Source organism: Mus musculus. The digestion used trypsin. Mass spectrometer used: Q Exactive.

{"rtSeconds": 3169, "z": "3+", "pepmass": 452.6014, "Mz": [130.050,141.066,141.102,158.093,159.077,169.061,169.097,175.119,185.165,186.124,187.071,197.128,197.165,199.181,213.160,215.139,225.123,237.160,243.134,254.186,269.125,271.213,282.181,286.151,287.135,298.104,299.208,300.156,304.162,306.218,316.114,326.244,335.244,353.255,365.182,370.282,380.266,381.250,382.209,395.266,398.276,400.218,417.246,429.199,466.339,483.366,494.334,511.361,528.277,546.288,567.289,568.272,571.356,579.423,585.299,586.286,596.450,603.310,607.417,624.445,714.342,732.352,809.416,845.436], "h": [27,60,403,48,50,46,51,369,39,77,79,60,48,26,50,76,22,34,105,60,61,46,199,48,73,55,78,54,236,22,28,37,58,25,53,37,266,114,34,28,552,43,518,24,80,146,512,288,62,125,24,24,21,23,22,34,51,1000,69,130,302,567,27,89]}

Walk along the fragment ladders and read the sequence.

From precursor m/z 452.6014 and charge 3+, the neutral mass comes to 1354.782 Da.

y series from the C-terminal end, starting value H2O + H+ (19.018):
y1 175.119: +156.101 = R
y2 304.162: +129.043 = E
y3 417.246: +113.084 = L/I
y4 546.288: +129.042 = E
y5 603.310: +57.022 = G
y6 732.352: +129.042 = E
y7 845.436: +113.084 = L/I
End of the y ladder to MH+: 510.35 = an unassigned stretch

The b series is read from the N-terminus and starts from a proton (1.007):
b1 186.124: +185.117 = K with the terminal +57.02
b2 299.208: +113.084 = L/I
b3 398.276: +99.068 = V
b4 511.361: +113.085 = L/I
b5 624.445: +113.084 = L/I

We match the spectrum to (cam)-KLVILEGELER, calculated mass 1354.782 Da. The steps do not tell L from I, so the letters chosen there are not shown by the ladders.

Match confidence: probable, 90%
Annotation:
141.102 → b2-H2O++
158.093 → y1-NH3+
159.077 → int. EG-CO
169.061 → int. EG-H2O
175.119 → y1+
185.165 → int. LV-CO
186.124 → b1+
187.071 → int. EG
213.160 → int. LV
215.139 → int. LE-CO
225.123 → int. LE-H2O
243.134 → int. LE
271.213 → a2+
282.181 → b2-NH3+
286.151 → y2-H2O+
287.135 → y2-NH3+
298.104 → int. EGE-H2O
299.208 → b2+
300.156 → int. LEG
304.162 → y2+
316.114 → int. EGE
326.244 → int. LVI
370.282 → a3+
380.266 → b3-H2O+
381.250 → b3-NH3+
398.276 → b3+
400.218 → y3-NH3+
417.246 → y3+
429.199 → int. LEGE
483.366 → a4+
494.334 → b4-NH3+
511.361 → b4+
528.277 → y4-H2O+
546.288 → y4+
585.299 → y5-H2O+
586.286 → y5-NH3+
596.450 → a5+
603.310 → y5+
607.417 → b5-NH3+
624.445 → b5+
714.342 → y6-H2O+
732.352 → y6+
845.436 → y7+